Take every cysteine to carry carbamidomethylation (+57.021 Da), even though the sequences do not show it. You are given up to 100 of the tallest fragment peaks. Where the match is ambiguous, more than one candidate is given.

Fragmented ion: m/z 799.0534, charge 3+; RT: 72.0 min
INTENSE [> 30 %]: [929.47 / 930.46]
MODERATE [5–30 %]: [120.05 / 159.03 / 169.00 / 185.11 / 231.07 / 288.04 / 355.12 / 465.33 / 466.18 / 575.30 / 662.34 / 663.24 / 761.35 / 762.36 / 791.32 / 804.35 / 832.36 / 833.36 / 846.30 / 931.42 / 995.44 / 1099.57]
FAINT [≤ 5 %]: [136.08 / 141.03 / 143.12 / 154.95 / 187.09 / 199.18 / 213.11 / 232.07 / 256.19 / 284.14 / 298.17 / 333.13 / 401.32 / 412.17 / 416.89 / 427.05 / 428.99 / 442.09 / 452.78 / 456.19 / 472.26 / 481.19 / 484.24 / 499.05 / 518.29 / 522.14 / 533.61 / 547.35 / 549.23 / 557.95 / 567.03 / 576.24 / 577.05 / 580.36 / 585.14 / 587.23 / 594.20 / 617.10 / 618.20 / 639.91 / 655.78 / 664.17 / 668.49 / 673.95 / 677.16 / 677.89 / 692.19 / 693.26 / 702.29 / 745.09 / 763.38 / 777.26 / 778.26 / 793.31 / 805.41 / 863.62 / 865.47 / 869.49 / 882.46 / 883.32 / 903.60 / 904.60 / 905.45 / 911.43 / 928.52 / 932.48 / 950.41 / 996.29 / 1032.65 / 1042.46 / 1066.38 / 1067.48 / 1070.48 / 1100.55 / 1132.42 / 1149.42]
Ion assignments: 929.47 [y8], 930.46 [y8 isotope], 465.33 [y8^2+], 575.30 [y5], 761.35 [y6], 185.11 [y1 or b2], 832.36 [y7], 1099.57 [y10], 159.03 [imm(W)], 662.34 [b6], 762.36 [y6 isotope], 995.44 [b9], 355.12 [y3], 120.05 [imm(F)], 833.36 [y7 isotope], 576.24 [y5 isotope], 777.26 [b7], 136.08 [imm(Y)], 518.29 [y4], 1100.55 [y10 isotope], 1066.38 [b10], 1070.48 [y19^2+], 996.29 [b9 isotope], 256.19 [b3], 1042.46 [y9], 298.17 [y2]
Rank 1: LAACFVDSMATEGIPAWGYGLR(+10.01) - 0.99
Modified residues: a heavy SILAC label on R22
Calculated monoisotopic mass: 2394.1376 Da
Bond coverage: 14 of 21
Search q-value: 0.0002
Source protein: Glycogen phosphorylase (GPH1, P06738)

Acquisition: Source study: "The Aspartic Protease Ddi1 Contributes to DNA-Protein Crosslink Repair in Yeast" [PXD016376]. The sample is from Saccharomyces cerevisiae. Recorded for this sample: material: chromatin fraction. The proteins had been digested by trypsin. Mass spectrometer Orbitrap Fusion, fragmentation HCD. Fragment m/z values are accurate only to about 0.5.